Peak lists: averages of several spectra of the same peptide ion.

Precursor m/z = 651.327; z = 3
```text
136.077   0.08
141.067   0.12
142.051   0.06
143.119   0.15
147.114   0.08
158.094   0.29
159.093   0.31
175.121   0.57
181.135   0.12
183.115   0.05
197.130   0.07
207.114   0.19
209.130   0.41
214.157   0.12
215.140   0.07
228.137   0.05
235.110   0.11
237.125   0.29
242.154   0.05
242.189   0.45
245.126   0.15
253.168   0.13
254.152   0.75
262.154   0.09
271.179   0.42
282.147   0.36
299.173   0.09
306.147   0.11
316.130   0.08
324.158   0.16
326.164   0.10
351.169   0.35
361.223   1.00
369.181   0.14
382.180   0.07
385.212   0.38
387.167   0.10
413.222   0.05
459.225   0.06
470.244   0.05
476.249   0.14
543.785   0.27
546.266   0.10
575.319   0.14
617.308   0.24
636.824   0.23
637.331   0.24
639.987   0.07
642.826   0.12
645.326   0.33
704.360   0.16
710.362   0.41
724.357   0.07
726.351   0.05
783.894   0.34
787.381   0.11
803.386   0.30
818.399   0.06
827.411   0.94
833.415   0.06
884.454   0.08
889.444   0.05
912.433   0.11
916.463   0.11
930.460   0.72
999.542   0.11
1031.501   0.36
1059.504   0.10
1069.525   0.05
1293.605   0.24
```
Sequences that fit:
#1 (cam)-QLSFFWRPEEVDVSR - 0.99
Modifications: carbamidomethylation on the N-terminus
Calculated mass: 1950.9588 Da
Matched intensity: 55%
Backbone bonds with an ion: 13 of 14
Organism: Escherichia coli
Stretches of unproven order: Q1-L2
Identified fragments:
175.121,y1 +R
262.154,y2 +S
361.223,y3 +V
476.249,y4 +D
575.319,y5 +V
704.360,y6 +E
833.415,y7 +E
930.460,y8 +P
543.785,y9(2+) +R
636.824,y10(2+) +W
710.362,y11(2+) +F
783.894,y12(2+) +F
827.411,y13(2+) +S
299.173,b2 +(cam)-QL
889.444,b14(2+)
245.126,y2-NH3
459.225,y4-NH3
1069.525,y9-NH3
818.399,y13-H2O(2+)
282.147,b2-NH3
369.181,b3-NH3
787.381,b12-H2O(2+)
158.094,a1
271.179,a2
645.326,precursor-H2O(3+)
207.114,int. SF-CO
235.110,int. SF
382.180,int. SFF
637.331,int. FFWR
159.093,imm W

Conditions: Species of origin: Escherichia coli. Spectra were acquired by HCD fragmentation.